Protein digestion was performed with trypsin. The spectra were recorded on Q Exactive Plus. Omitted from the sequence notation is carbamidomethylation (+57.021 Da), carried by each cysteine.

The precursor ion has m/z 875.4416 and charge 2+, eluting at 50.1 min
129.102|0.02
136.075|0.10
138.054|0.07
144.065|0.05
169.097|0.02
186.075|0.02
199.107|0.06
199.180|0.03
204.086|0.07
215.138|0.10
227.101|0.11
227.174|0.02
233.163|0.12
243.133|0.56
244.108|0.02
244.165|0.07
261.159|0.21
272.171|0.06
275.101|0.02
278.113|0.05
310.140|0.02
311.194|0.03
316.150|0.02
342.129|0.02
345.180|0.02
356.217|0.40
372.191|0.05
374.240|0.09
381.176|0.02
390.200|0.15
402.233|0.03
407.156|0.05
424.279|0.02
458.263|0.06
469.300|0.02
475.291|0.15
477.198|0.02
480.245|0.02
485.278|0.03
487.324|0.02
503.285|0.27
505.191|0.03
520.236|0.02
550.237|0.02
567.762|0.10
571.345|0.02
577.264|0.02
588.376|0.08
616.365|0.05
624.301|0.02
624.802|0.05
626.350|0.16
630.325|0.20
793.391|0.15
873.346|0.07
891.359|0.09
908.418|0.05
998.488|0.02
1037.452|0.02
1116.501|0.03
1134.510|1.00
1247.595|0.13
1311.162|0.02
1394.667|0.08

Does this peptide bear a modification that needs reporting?
Modifications to report: none.

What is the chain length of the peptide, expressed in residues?
15 residues long.

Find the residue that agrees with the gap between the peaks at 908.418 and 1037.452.
Delta = 129.034; match: glutamate (E) (residue mass 129.043).

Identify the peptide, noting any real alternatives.
1. LELFLPEDYPMSAPK 99%

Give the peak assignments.
244.165 is y2 | 402.233 is y4 | 630.325 is y6 | 793.391 is y7 | 908.418 is y8 | 1037.452 is y9 | 1134.510 is y10 | 567.762 is y10(2+) | 1247.595 is y11 | 624.301 is y11(2+) | 1394.667 is y12 | 243.133 is b2 | 356.217 is b3 | 503.285 is b4 | 616.365 is b5 | 129.102 is y1-H2O | 1116.501 is y10-H2O | 485.278 is b4-H2O | 215.138 is a2 | 475.291 is a4 | 588.376 is a5 | 169.097 is internal AP | 199.107 is internal PE-CO | 227.101 is internal PE | 233.163 is internal LF-CO | 261.159 is internal LF | 342.129 is internal PED | 372.191 is internal ELF-H2O | 374.240 is internal LFL | 390.200 is internal ELF | 505.191 is internal PEDY | 136.075 is imm. Y

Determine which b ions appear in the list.
b2, b3, b4 and b5.

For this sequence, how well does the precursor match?
Theoretical m/z = 875.4420, thus error = -0.5 ppm.

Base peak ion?
The identity of the m/z 1134.510 peak is y10: the last 10 residues (PEDYPMSAPK), charge 1+.